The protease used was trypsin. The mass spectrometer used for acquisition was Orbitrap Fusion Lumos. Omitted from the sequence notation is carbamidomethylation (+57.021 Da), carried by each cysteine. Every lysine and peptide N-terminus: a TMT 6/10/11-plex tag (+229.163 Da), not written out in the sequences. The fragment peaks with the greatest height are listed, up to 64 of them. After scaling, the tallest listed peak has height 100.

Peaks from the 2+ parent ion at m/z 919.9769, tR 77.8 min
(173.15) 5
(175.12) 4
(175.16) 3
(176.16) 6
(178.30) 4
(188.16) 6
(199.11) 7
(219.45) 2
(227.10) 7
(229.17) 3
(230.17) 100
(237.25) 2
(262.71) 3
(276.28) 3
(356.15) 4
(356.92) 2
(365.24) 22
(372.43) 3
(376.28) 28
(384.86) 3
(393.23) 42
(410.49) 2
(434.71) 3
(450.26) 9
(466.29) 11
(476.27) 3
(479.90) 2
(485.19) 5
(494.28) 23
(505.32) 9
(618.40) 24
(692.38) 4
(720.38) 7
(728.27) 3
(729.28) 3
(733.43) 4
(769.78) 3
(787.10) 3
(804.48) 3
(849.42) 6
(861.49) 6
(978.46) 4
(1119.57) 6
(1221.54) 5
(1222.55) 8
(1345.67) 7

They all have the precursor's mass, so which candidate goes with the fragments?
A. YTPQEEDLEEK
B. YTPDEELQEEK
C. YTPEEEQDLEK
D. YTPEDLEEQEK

Answer: C, YTPEEEQDLEK.

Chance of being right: 99%
Explained peaks: 199.11: internal TP | 227.10: internal PE | 230.17: intact tag | 356.15: internal PEE | 365.24: a1 | 376.28: y1 | 393.23: b1 | 466.29: a2 | 476.27: b2-H2O | 485.19: internal PEEE | 494.28: b2 | 505.32: y2 | 618.40: y3 | 692.38: a4 | 720.38: b4 | 728.27: internal PEEEQD | 733.43: y4 | 849.42: b5 | 861.49: y5 | 978.46: b6 | 1119.57: y7 | 1221.54: b8 | 1345.67: y9